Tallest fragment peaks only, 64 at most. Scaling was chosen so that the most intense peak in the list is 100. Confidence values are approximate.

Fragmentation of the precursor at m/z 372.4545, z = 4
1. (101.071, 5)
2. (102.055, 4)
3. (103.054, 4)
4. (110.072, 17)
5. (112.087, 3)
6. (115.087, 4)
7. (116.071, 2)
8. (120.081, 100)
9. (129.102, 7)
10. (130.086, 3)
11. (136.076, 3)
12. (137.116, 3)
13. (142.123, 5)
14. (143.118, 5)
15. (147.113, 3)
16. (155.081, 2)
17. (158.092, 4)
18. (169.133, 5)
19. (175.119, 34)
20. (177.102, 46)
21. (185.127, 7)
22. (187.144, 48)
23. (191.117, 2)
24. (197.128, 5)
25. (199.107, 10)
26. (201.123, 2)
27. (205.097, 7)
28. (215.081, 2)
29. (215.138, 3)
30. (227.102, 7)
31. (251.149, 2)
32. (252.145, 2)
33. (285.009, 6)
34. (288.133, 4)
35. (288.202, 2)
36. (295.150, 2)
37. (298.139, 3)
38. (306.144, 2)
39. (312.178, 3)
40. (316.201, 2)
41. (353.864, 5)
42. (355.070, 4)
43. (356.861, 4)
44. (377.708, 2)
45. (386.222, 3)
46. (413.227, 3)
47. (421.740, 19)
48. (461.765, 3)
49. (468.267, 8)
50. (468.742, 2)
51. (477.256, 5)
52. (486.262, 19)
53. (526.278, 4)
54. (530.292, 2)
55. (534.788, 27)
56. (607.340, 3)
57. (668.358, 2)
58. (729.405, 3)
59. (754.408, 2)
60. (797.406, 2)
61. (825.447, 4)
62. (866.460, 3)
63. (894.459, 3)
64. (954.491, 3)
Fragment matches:
  175.119 y1 +R
  312.178 y2 +H
  468.267 y4 +GV
  386.222 y6++ +FR
  421.740 y7++ +A
  486.262 y8++ +E
  534.788 y9++ +P
  356.861 y9+++
  477.256 y12+++ +FTI
  205.097 b2 +GF
  306.144 b3 +T
  158.092 y1-NH3
  295.150 y2-NH3
  607.340 y5-NH3
  754.408 y6-NH3
  377.708 y6-NH3++
  825.447 y7-NH3
  413.227 y7-NH3++
  954.491 y8-NH3
  526.278 y9-NH3++
  288.133 b3-H2O
  177.102 a2
  187.144 TI-CO internal
  197.128 TI-H2O internal
  199.107 PE-CO internal
  215.138 TI internal
  227.102 PE internal
  298.139 PEA internal
  102.055 Imm-E
  110.072 Imm-H
  112.087 Imm-R-NH3
  120.081 Imm-F
Proposed peptide: GFTIPEAFRGVHR
Estimated confidence: 99%
PTMs: none
Chemical formula: C68H103N21O17
Error: +3.2 ppm
Bonds covered: 10 of 12
Source protein: Chloride intracellular channel protein 1 (CLIC1, O00299)
Order not fixed by the main ion series: F8-R9, G10-V11

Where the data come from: The sample material stems from Homo sapiens. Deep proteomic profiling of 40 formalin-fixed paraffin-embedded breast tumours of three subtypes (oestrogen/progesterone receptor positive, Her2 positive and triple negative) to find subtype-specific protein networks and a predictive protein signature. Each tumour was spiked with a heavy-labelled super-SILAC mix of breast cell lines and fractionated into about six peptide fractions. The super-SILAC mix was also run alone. Cleavage enzyme: trypsin. Precursor fragmentation: HCD.